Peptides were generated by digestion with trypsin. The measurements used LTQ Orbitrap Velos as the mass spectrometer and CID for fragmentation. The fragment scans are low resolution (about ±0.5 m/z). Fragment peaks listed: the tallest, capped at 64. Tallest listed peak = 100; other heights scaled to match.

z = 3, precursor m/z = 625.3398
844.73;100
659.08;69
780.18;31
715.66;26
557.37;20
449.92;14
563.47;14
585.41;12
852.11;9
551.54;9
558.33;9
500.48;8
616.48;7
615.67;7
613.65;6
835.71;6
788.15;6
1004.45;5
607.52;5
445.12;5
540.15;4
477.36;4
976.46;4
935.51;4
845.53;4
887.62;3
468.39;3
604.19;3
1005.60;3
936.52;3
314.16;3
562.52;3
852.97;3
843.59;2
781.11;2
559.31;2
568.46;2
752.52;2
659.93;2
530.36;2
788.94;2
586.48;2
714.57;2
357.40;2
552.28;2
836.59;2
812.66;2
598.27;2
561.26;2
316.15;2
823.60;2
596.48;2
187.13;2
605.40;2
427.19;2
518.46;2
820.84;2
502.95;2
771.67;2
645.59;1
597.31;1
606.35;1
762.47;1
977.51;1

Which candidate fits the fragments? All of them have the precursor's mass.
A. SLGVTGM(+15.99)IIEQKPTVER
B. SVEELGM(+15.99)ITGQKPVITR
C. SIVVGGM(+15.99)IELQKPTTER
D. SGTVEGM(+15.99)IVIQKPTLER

Chosen: B (SVEELGM(+15.99)ITGQKPVITR).

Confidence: near certain, 99%
Peak labels: 585.41 is y5 | 449.92 is y8++ | 500.48 is y9++ | 659.08 is y12++ | 715.66 is y13++ | 780.18 is y14++ | 844.73 is y15++ | 563.47 is y15+++ | 445.12 is b4 | 976.46 is b9 | 568.46 is y5-NH3 | 530.36 is a5 | 586.48 is y5 13C | 977.51 is b9 13C